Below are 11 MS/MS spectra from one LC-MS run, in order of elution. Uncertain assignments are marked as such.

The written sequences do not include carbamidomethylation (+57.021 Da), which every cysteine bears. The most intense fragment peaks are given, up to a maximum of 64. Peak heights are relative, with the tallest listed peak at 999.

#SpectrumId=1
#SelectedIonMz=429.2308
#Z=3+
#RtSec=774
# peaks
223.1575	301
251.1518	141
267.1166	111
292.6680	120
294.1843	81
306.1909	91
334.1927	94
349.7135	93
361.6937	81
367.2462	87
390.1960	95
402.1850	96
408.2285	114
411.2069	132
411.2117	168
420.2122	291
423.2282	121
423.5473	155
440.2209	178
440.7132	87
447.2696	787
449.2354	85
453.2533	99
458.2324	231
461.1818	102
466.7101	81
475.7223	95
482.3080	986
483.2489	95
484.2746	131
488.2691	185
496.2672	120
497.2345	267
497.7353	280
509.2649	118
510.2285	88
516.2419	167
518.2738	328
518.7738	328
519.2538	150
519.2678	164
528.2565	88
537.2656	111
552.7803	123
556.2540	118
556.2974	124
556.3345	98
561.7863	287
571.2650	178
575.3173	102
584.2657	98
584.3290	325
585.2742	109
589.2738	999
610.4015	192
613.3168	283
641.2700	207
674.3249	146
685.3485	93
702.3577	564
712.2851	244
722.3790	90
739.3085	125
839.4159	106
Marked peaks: y4 = 458.2324, y5 +M = 589.2738, y6 +I = 702.3577, y7 +H = 839.4159, y7^2 = 420.2122, y9^2 +PV = 518.2738, b2 +HI = 251.1518, b4 +PV = 447.2696, b5 +H = 584.3290, b5^2 = 292.6680, y4-H2O = 440.2209, y5-H2O = 571.2650, y7-H2O^2 = 411.2069, y9-H2O^2 = 509.2649, b8-H2O^2 = 449.2354, a2 = 223.1575, a5 = 556.3345, p-H2O^3 = 423.2282, y9^2 13C = 518.7738
Proposed peptide: HIPVHIMSSHK
Assignment confidence: secure, 99%
Matched intensity: 44%
Precursor neutral mass: 1284.671 Da

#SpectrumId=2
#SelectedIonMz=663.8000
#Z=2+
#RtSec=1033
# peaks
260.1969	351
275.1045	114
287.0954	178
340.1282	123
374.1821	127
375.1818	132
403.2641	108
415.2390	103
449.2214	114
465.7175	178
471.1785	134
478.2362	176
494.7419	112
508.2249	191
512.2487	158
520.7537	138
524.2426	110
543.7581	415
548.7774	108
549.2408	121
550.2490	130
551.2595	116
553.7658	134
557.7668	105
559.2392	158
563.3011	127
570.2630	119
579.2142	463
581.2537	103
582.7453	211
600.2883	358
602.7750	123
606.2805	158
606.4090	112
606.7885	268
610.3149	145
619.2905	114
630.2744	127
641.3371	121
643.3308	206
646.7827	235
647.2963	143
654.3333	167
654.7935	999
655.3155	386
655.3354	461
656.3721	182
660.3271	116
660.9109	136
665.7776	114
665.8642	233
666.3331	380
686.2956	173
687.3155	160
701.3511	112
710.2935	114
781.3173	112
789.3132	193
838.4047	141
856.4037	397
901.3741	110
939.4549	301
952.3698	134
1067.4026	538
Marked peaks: y2 +IK = 260.1969, y5 +YYD = 701.3511, y6 +H = 838.4047, y7 +T = 939.4549, y8^2 +T = 520.7537, y10^2 +GN = 606.2805, b3 +DGN = 287.0954, b7 = 789.3132, b8 +Y = 952.3698, b9 +D = 1067.4026, y8-NH3^2 = 512.2487, b5-H2O = 471.1785, p-H2O^2 = 654.7935, internal HYYD = 579.2142
Proposed peptide: DGNTTHYYDIK
Assignment confidence: secure, 99%
Matched intensity: 32%
Precursor neutral mass: 1325.585 Da

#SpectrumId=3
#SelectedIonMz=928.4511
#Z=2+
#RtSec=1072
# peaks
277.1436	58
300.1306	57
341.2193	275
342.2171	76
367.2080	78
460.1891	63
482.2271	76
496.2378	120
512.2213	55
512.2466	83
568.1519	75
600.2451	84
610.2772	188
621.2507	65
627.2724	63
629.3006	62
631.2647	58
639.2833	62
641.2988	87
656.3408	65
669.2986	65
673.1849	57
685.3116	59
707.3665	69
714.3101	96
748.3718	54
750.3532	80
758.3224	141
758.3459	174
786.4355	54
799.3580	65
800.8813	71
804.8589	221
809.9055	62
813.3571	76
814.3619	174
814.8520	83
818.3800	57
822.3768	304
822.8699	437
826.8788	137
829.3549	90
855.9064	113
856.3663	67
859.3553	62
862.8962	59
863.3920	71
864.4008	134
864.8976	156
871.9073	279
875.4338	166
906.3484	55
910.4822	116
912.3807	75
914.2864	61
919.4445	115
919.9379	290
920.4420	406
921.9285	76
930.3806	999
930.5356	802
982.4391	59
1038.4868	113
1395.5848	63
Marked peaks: y4 = 496.2378, y5 +N = 610.2772, y7 +HK = 875.4338, y8 +Y = 1038.4868, y10^2 +DQ = 641.2988, y12^2 +FS = 758.3459, y13^2 +Q = 822.3768, y14^2 +V = 871.9073, b3 +LVQ = 341.2193, b13^2 = 826.8788, y13-H2O^2 = 813.3571, y14-H2O^2 = 862.8962, y14-NH3^2 = 863.3920, b13-NH3^2 = 818.3800, p-H2O^2 = 919.4445, p-NH3^2 = 919.9379, p-NH3^2 13C = 920.4420
Proposed peptide: LVQFSDQYHKNEYGK
Assignment confidence: secure, 99%
Matched intensity: 33%
Precursor neutral mass: 1854.888 Da

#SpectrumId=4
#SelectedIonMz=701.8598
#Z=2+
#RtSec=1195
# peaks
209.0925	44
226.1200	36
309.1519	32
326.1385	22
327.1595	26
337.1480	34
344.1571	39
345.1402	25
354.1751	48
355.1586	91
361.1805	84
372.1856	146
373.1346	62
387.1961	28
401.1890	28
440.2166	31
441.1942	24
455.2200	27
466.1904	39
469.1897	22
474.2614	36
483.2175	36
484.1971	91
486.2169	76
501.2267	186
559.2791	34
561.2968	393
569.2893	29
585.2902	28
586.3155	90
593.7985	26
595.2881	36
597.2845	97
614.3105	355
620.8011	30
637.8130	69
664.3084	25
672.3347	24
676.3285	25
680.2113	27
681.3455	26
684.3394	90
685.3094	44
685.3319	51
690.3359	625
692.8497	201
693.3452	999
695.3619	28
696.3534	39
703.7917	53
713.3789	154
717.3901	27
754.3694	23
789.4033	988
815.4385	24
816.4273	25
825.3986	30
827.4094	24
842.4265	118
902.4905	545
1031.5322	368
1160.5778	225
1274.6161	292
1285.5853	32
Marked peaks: y3 +GER = 361.1805, y4 +L = 474.2614, y5 +S = 561.2968, y6 +E = 690.3359, y7 +V = 789.4033, y8 +I = 902.4905, y9 +E = 1031.5322, y10 +E = 1160.5778, y11 +N = 1274.6161, y11^2 = 637.8130, b3 +KNE = 372.1856, b4 +E = 501.2267, b5 +I = 614.3105, b6 +V = 713.3789, b7 +E = 842.4265, y3-NH3 = 344.1571, y6-H2O = 672.3347, b2-NH3 = 226.1200, b3-H2O = 354.1751, b3-NH3 = 355.1586, b4-H2O = 483.2175, b4-NH3 = 484.1971, b5-NH3 = 597.2845, b6-H2O = 695.3619, b6-NH3 = 696.3534, b7-NH3 = 825.3986, a5 = 586.3155, p-H2O^2 = 692.8497, p-NH3^2 = 693.3452, internal NEE = 373.1346, internal NEEI = 486.2169
Proposed peptide: KNEEIVESLGER
Assignment confidence: secure, 99%
Matched intensity: 86%
Precursor neutral mass: 1401.705 Da

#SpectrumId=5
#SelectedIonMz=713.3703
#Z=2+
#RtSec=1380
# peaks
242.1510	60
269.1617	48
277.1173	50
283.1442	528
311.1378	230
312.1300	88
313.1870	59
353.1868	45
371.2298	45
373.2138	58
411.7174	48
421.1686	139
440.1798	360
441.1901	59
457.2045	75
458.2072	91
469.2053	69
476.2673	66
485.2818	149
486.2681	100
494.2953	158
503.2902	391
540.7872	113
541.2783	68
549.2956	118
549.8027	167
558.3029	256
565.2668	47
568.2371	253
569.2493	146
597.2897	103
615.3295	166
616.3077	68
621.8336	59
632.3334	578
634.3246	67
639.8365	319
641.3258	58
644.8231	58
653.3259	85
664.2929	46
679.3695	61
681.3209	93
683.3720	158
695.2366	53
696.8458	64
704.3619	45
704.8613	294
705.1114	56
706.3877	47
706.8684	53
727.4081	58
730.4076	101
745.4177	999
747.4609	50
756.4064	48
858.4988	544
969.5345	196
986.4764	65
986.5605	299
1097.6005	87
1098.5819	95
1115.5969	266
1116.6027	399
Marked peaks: y4 = 503.2902, y5 +E = 632.3334, y6 +L = 745.4177, y6^2 = 373.2138, y7 +I = 858.4988, y8 +Q = 986.5605, y9 +E = 1115.5969, y9^2 = 558.3029, y10^2 +Y = 639.8365, b2 +FY = 311.1378, b3 +E = 440.1798, b4 +Q = 568.2371, b5 +I = 681.3209, y4-H2O = 485.2818, y4-NH3 = 486.2681, y6-H2O = 727.4081, y8-NH3 = 969.5345, y9-H2O = 1097.6005, y9-NH3 = 1098.5819, y9-H2O^2 = 549.2956, b5-NH3 = 664.2929, a2 = 283.1442, a5 = 653.3259, p-H2O^2 = 704.3619, p-NH3^2 = 704.8613, internal QI = 242.1510, internal YEQ = 421.1686
Proposed peptide: FYEQILENNKK
Assignment confidence: probable, 85%
Other candidates: FYEQLLENNKK [outside chance, 15%]
Matched intensity: 68%
Precursor neutral mass: 1424.726 Da

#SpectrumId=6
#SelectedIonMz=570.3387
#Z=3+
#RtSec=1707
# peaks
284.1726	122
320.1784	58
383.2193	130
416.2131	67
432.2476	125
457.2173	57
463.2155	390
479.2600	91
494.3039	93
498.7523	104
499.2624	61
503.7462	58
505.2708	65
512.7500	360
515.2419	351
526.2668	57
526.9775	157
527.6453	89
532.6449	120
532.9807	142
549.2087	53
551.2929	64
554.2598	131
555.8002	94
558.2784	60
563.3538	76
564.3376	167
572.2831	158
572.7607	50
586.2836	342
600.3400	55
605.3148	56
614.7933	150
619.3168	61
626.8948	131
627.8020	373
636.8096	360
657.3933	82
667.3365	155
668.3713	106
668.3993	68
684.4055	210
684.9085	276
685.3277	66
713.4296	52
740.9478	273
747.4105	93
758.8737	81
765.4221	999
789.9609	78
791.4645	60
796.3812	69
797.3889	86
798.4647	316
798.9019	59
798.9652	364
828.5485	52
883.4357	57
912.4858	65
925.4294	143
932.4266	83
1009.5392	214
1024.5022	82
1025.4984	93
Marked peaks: y2 +HK = 284.1726, y10^2 = 626.8948, y11^2 +D = 684.4055, y12^2 +I = 740.9478, y12^3 = 494.3039, y13^2 +D = 798.4647, y13^3 = 532.6449, b10^2 = 600.3400, b12^2 +II = 713.4296, y13-NH3^2 = 789.9609, p-H2O^3 = 564.3376, y13^3 13C = 532.9807, y11^2 13C = 684.9085, y13^2 13C = 798.9652
Proposed peptide: IDIDKRPTIFIIHK
Assignment confidence: probable, 90%
Matched intensity: 26%
Precursor neutral mass: 1707.994 Da
Looks chimeric with: AAHHHIEEVFTPFPVHGLDK, charge 4, m/z 571.04; its peaks: b5 = 554.2598, b6 = 667.3365, y6 = 668.3713, y7 = 765.4221, b7 = 796.3812, y8 = 912.4858, b8 = 925.4294, y9 = 1009.5392

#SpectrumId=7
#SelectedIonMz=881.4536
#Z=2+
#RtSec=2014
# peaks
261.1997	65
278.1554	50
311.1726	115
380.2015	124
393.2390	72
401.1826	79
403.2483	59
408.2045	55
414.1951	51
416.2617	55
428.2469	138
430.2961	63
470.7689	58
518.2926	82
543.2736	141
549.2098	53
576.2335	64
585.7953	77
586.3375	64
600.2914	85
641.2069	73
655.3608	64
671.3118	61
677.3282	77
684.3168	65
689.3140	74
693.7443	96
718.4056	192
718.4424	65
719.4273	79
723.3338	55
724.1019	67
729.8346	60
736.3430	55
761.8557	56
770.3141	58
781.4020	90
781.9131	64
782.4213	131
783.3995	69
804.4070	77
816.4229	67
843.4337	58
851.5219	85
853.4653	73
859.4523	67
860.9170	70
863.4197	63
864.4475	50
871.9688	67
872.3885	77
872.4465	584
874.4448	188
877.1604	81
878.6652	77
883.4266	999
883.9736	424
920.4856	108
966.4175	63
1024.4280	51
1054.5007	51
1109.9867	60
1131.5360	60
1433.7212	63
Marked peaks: y5 = 518.2926, y7 +SL = 718.4056, y9 +MA = 920.4856, y14 = 1433.7212, y15^2 +K = 781.4020, b4 = 428.2469, b5 +D = 543.2736, b6 +G = 600.2914, b11 = 1131.5360, b3-H2O = 311.1726, p-H2O^2 = 872.4465
Proposed peptide: EAKVDGELMASLGNSIK
Assignment confidence: secure, 99%
Matched intensity: 25%
Precursor neutral mass: 1760.893 Da

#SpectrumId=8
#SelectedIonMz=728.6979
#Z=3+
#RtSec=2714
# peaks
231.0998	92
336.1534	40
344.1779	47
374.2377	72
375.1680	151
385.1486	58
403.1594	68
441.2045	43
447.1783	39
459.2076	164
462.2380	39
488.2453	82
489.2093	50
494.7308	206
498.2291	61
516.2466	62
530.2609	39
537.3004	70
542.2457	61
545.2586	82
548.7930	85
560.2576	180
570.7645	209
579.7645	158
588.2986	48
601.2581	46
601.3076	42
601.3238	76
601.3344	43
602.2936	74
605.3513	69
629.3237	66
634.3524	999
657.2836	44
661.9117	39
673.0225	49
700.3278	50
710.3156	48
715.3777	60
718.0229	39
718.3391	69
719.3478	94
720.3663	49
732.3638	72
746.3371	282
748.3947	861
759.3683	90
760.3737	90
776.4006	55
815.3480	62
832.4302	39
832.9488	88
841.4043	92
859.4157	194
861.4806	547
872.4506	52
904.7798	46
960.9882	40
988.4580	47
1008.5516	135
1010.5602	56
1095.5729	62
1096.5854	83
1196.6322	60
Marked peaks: y3 +NIK = 374.2377, y4 +Y = 537.3004, y5 +P = 634.3524, y6 +N = 748.3947, y7 +L = 861.4806, y8 +F = 1008.5516, y9 +S = 1095.5729, y10 +T = 1196.6322, b2 +TE = 231.0998, b3 +L = 344.1779, b4 +D = 459.2076, b5 +T = 560.2576, b6 +W = 746.3371, b7 +I = 859.4157, b8 +E = 988.4580, b5-H2O = 542.2457, b7-H2O = 841.4043, a6 = 718.3391, internal TSF = 336.1534, internal DTW-H2O = 385.1486, internal DTW = 403.1594, internal LNPY = 488.2453, internal NPYN = 489.2093, internal LDTW = 516.2466, internal TWIE = 530.2609, y9 13C = 1096.5854
Proposed peptide: TELDTWIETSFLNPYNIK
Assignment confidence: secure, 99%
Matched intensity: 63%
Precursor neutral mass: 2183.072 Da

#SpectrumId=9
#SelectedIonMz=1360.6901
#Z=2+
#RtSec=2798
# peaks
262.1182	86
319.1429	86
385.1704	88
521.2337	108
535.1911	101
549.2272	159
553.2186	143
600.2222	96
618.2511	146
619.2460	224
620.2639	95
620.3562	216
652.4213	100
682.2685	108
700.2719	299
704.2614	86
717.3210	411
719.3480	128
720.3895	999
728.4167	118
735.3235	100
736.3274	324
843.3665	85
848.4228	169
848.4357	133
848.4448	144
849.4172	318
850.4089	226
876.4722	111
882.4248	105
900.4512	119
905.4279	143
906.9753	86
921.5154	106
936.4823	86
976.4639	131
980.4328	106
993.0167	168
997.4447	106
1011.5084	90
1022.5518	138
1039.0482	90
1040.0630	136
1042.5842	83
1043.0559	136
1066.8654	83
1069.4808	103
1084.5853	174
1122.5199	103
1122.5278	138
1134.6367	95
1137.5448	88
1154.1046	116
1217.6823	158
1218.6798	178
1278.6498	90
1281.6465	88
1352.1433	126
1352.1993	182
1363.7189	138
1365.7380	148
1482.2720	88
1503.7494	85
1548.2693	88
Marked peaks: y6 = 720.3895, y7 +Q = 848.4448, y20^2 = 1084.5853, b7 = 700.2719, b10 +PLS = 997.4447, b6-H2O = 535.1911, b7-H2O = 682.2685
Proposed peptide: GMSGGYFPLSAVIASAYVTQPFIDTK
Assignment confidence: uncertain, 60%
Precursor neutral mass: 2719.366 Da

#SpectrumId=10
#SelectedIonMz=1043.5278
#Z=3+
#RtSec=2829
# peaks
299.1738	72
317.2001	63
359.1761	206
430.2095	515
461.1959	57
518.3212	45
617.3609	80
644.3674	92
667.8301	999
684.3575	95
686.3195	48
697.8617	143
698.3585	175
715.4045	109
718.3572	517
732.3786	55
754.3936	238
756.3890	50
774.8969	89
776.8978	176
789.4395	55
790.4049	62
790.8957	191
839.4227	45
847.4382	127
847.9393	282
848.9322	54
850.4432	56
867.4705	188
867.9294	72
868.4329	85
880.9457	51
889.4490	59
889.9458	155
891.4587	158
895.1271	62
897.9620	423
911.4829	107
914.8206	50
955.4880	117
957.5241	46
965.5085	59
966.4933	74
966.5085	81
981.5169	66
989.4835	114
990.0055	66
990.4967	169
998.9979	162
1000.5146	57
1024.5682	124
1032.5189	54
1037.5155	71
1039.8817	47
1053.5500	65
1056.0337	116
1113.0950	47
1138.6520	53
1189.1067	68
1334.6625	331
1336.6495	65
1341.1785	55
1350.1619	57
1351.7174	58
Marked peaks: y6 = 617.3609, y9 +DQE = 989.4835, y12 +PTF = 1334.6625, y12^2 = 667.8301, y13^2 +T = 718.3572, y14^2 +L = 774.8969, y15^2 +W = 867.9294, y24^2 = 1350.1619, b3 +MNI = 359.1761, b4 +A = 430.2095, b7 +PNI = 754.3936, b8 +L = 867.4705, b9 +N = 981.5169, y24-H2O^2 = 1341.1785, b8-NH3 = 850.4432, p-H2O^3 = 1037.5155, y15^2 13C = 868.4329
Proposed peptide: MNIAPNILNAVNEWLTPTFDQETQAAVK
Assignment confidence: probable, 90%
Matched intensity: 45%
Precursor neutral mass: 3127.562 Da

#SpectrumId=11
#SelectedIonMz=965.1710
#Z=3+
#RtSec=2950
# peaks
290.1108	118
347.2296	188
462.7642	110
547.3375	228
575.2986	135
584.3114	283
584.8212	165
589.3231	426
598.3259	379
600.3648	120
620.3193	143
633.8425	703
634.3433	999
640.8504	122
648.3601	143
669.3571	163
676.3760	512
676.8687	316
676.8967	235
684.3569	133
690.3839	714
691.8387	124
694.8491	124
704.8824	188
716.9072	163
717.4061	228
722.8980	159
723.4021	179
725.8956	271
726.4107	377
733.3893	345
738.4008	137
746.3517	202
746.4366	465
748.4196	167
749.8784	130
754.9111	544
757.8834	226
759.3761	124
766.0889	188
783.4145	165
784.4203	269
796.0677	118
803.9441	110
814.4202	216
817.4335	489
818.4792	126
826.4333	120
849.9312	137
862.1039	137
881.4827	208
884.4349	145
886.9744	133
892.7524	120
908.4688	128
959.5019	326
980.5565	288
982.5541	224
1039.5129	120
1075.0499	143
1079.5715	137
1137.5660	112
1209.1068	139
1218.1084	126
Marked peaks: y3 +LSK = 347.2296, y5 +SL = 547.3375, y8 +GAA = 746.4366, y11 +DFA = 1079.5715, y16^2 = 757.8834, y17^2 +L = 814.4202, y18^2 +A = 849.9312, b8 = 881.4827, b9 +V = 980.5565, b12^2 +GSA = 598.3259, b13^2 +A = 633.8425, b14^2 +L = 690.3839, b15^2 +A = 725.8956, b18^2 +GGS = 826.4333, y6-H2O = 600.3648, b12-H2O^2 = 589.3231, b15-H2O^2 = 716.9072, b18-H2O^2 = 817.4335, p-NH3^3 = 959.5019, b13^2 13C = 634.3433, b15-H2O^2 13C = 717.4061
Proposed peptide: VLHDGIFVVGSAALAGGSYDFAGAASLLSK
Assignment confidence: probable, 90%
Matched intensity: 47%
Precursor neutral mass: 2892.491 Da

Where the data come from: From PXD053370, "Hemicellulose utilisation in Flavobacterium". Species of origin: Flavobacterium sp. F52. Experimental condition: strain: DSM2064 (UW101); material: whole cells; medium: minimal A medium with xyloglucan. Proteins were subjected to digestion with trypsin. Instrument for these spectra: Orbitrap Fusion.